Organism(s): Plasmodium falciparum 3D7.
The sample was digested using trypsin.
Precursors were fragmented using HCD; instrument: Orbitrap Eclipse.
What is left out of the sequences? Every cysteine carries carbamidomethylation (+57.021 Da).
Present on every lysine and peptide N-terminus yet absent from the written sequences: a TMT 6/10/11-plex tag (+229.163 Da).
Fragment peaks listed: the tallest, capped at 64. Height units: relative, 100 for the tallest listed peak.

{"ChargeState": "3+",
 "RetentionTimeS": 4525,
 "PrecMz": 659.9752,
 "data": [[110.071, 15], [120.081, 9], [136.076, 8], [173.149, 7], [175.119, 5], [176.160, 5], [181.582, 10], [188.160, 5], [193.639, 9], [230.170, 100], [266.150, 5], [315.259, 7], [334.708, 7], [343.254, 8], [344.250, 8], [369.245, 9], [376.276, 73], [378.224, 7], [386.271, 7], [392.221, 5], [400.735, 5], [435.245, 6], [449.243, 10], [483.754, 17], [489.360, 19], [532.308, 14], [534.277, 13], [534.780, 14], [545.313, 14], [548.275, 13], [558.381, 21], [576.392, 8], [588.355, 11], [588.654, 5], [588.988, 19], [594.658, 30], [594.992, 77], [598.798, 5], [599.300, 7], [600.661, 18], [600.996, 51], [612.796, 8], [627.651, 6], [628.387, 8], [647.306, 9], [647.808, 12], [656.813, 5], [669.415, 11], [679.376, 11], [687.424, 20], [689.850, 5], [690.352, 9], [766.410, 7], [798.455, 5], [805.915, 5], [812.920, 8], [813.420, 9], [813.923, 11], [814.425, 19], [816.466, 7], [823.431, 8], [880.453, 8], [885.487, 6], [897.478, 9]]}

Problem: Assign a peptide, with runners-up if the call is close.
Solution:
1) RYFSNS[+79.9663]EES[+79.9663]IK (confidence 0.99)

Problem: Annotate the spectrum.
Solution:
* 120.081 = immonium F
* 136.076 = immonium Y
* 193.639 = b1 2+
* 230.170 = tag ion
* 376.276 = y1
* 386.271 = b1
* 392.221 = b4 2+
* 449.243 = b5 2+
* 483.754 = b6-H3PO4 2+
* 489.360 = y2
* 532.308 = b2-NH3
* 548.275 = b7-H3PO4 2+
* 558.381 = y3-H3PO4
* 612.796 = b8-H3PO4 2+
* 679.376 = b3-NH3
* 687.424 = y4-H3PO4
* 766.410 = b4-NH3
* 816.466 = y5-H3PO4
* 880.453 = b5-NH3
* 897.478 = b5

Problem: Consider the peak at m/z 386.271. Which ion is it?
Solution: At m/z 386.271: b1, corresponding to the first residue (R), charge 1+.

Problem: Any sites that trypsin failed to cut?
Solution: 1 in total, after R1.

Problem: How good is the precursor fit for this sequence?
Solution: Taking 659.9757 as the calculated m/z, the error equals -0.7 ppm.

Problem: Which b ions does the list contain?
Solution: b1, b4 and b5.